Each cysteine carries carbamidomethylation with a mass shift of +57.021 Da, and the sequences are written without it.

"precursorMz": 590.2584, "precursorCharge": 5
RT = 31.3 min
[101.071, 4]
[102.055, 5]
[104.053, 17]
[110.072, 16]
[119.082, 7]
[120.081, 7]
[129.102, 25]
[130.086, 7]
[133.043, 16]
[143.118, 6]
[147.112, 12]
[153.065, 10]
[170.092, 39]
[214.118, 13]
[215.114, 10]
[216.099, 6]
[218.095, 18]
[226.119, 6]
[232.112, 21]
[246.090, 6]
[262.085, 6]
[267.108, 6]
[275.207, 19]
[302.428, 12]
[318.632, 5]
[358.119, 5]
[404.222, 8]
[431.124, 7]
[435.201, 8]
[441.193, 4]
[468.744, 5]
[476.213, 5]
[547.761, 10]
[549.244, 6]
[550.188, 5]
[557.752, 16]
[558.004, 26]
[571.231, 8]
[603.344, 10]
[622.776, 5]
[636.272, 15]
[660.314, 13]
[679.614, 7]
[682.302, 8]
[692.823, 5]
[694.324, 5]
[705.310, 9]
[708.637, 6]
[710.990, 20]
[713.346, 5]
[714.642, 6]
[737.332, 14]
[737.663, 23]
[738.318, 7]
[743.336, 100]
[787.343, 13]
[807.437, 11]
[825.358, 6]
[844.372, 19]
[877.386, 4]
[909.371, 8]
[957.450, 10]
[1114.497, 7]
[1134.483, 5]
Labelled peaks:
147.112	y1
435.201	y3
743.336	y6
844.372	y7
957.450	y8
547.761	y9 2+
660.314	y11 2+
710.990	y18 3+
1114.497	y19 2+
216.099	b3
129.102	y1-H2O
130.086	y1-NH3
358.119	b4-H2O
571.231	b6-H2O
101.071	imm(Q)
104.053	imm(M)
110.072	imm(H)
133.043	imm(C(cam))
Potential peptides: {"GGTCVNMPSGPHCLCPQHLTGNHCQK": 0.90}
Modified residues: only the fixed ones
Error: -0.3 ppm
Bonds covered: 10 of 25
Organism: Homo sapiens
Residues whose order the peaks leave open: G1-T3, C4-M7, S9-C15, P16-Q17, G21-H23, C24-Q25

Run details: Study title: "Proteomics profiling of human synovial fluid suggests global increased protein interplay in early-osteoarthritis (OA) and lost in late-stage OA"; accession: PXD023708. Organism of origin: Homo sapiens. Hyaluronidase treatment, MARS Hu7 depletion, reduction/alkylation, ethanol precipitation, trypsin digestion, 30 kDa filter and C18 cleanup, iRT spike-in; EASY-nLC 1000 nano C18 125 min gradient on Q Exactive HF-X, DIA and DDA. Experimental condition: material: synovial fluid; clinical group: knee osteoarthritis. Protease used: trypsin. The fragmentation method was HCD, and the measurements were made on Q Exactive HF-X.